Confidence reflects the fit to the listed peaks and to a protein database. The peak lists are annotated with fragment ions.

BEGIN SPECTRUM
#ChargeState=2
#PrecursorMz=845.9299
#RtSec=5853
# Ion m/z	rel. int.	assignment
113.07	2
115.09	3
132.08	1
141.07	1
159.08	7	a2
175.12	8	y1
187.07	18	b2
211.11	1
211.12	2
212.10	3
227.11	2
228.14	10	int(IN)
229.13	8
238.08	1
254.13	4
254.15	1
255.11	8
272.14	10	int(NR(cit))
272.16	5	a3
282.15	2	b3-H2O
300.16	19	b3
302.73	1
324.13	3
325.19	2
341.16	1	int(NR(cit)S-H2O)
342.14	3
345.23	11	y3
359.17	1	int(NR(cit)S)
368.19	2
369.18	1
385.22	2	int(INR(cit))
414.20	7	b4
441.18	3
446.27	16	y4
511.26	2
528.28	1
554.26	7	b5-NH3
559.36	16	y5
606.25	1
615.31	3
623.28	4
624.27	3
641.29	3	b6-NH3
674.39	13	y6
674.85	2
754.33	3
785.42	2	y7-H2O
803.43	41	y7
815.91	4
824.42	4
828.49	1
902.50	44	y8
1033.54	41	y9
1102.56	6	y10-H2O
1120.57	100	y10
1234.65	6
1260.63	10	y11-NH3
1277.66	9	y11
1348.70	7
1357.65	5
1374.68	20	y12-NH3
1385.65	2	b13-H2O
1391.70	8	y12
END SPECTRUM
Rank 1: DAINR(cit)SMVEDITGLR
How sure: 99%
Mods: citrullination on R5; Monoisotopic mass: 1689.8356 Da; Intensity explained: 81%; Cleavages seen: 12 of 14; Protein: Desmoplakin (DSP, P15924); Residues: 2787-2801; Precursor neutral mass: 1689.845 Da; Order not shown by the fragments: D1-A2, G13-L14

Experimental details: The sample is from Homo sapiens. Proteins were cut into peptides with trypsin. Precursors were fragmented using HCD.